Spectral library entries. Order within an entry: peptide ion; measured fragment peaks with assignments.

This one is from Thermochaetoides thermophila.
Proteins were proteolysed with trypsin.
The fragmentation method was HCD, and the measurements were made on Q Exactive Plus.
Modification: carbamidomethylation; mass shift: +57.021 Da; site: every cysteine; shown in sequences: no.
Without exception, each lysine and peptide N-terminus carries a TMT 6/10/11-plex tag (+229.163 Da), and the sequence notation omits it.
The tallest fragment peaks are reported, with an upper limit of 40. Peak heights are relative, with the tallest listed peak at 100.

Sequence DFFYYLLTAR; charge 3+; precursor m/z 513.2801
119.0489 2
120.0805 12 immonium F
136.0753 100 immonium Y
136.0804 1
158.0920 3 y1-NH3
173.0918 2 int TA
173.4710 2
175.1185 12 y1
199.1801 3 int LL-CO
227.1750 2 int LL
229.1288 5 y2-NH3
230.1696 1 intact tag
246.1553 5 y2
249.1591 6 int YL-CO
277.1538 3 int YL
299.1381 2 int YY-CO
327.1325 1 int YY
330.1761 5 y3-NH3
345.1961 9 b1
347.2026 26 y3
416.2598 1
442.2759 3 y4-H2O
443.2563 2 y4-NH3
460.2866 55 y4
464.2697 7 a2
492.2643 33 b2
555.3599 2 y5-H2O
573.3707 46 y5
611.3380 15 a3
638.3305 3
639.3327 74 b3
719.4164 1
736.4340 28 y6
774.4014 15 a4
801.3945 2
802.3960 63 b4
899.4969 5 y7
937.4647 6 a5
965.4592 22 b5
1078.5457 3 b6
ID confidence: very high